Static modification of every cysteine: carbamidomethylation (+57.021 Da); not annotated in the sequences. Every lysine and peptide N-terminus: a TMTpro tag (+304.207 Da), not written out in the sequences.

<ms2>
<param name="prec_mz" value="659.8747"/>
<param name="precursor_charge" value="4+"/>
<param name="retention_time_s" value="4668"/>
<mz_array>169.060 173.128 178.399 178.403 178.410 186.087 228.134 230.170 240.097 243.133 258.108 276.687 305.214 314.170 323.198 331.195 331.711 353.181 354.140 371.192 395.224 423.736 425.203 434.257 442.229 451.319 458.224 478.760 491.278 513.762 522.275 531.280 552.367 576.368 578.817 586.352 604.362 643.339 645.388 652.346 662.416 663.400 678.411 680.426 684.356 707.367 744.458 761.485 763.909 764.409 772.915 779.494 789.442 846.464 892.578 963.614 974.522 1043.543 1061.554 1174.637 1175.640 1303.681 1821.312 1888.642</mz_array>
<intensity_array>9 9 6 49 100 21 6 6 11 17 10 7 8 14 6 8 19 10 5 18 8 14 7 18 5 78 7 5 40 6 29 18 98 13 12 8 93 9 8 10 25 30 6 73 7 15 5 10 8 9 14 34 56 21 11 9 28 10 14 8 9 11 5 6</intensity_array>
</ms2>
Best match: EGLGQGQSLEQLEALVQTK (high)
Modified residues: only the fixed ones; Calculated monoisotopic mass: 2635.4678 Da; Precursor mass error: +0.7 ppm; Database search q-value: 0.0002; Organism: Homo sapiens; Measured neutral mass: 2635.470 Da
Fragment assignments: 186.087 -> int GQ, 228.134 -> int VQ, 240.097 -> int EQ-H2O, 243.133 -> int LE, 258.108 -> int EQ, 276.687 -> y2^2+, 305.214 -> whole tag, 314.170 -> int LEA, 331.711 -> y3-H2O^2+, 353.181 -> int LEQ-H2O, 371.192 -> int LEQ, 434.257 -> b1, 442.229 -> int QLEA, 451.319 -> y1, 458.224 -> int QSLE, 491.278 -> b2, 552.367 -> y2, 576.368 -> a3, 586.352 -> b3-H2O, 604.362 -> b3, 662.416 -> y3-H2O, 663.400 -> y3-NH3, 680.426 -> y3, 761.485 -> y4-H2O, 779.494 -> y4, 789.442 -> b5, 846.464 -> b6, 892.578 -> y5, 963.614 -> y6, 974.522 -> b7, 1043.543 -> b8-H2O, 1061.554 -> b8, 1174.637 -> b9, 1175.640 -> b9 isotope, 1303.681 -> b10

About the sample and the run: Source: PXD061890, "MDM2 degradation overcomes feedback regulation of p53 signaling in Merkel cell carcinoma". Organism(s): Homo sapiens. Digestion enzyme: trypsin. Measured on Orbitrap Fusion Lumos (HCD).